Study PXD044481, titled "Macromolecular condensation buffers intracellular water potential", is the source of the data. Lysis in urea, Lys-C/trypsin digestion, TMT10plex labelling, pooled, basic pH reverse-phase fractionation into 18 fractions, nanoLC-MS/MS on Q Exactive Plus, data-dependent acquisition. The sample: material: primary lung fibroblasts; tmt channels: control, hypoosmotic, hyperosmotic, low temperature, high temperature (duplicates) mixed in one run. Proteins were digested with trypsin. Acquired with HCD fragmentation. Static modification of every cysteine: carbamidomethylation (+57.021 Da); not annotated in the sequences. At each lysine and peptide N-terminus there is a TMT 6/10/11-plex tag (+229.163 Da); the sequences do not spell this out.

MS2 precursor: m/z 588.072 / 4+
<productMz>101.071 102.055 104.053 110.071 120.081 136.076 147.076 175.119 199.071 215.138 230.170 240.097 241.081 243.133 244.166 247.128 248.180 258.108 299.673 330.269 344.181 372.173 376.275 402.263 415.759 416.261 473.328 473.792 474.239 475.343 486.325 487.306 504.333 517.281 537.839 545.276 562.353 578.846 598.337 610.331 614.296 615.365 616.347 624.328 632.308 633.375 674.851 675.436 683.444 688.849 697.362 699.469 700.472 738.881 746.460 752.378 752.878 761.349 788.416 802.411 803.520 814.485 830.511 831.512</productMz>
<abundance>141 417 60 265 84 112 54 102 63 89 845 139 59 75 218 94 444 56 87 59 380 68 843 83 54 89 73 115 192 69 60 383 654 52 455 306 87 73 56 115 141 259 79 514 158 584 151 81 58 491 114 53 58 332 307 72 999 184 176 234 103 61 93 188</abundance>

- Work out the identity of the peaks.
  b(9)++ = 752.88; cleaved tag = 230.17; y(1) = 376.28; y(2) = 504.33; y(3) = 633.38; b(7)++ = 624.33; b(8)++ = 688.85; E immonium = 102.06; int(EK) = 487.31; y(4) = 746.46; b(3) = 545.28; y(3)-H2O = 615.37; b(10)++ = 802.41; b(2) = 474.24; b(5) = 761.35; b(4) = 632.31; b(4)-H2O = 614.30; Q immonium = 101.07; int(EQ-H2O) = 240.10; int(LE-CO) = 215.14; y(3)-NH3 = 616.35; int(LE) = 243.13; y(2)-H2O = 486.33; int(EQ) = 258.11; a(3) = 517.28

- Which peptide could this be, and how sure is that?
  DEASEEKEQVLEQK
How sure: firm